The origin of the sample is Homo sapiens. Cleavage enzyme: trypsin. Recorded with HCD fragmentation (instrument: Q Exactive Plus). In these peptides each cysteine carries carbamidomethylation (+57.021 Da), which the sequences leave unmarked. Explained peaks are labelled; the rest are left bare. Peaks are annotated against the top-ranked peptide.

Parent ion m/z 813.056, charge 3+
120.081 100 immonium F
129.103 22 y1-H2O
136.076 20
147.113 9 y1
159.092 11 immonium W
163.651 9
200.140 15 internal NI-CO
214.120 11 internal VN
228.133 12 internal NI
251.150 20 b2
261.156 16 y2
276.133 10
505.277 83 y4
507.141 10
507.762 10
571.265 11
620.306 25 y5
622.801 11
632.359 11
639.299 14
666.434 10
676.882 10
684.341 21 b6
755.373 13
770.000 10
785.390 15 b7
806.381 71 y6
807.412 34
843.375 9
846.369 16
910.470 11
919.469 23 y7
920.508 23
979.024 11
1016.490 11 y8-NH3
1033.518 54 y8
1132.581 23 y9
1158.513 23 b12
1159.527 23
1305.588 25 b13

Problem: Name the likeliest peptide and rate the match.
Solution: IHNTFATGGSDGFVNIWDPFNK
Chance of being right: 0.99
Other contenders: none

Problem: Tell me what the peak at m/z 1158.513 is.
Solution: At m/z 1158.513: b12, corresponding to the first 12 residues (IHNTFATGGSDG), charge 1+.

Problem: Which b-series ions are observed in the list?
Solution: b2, b6, b7, b12 and b13.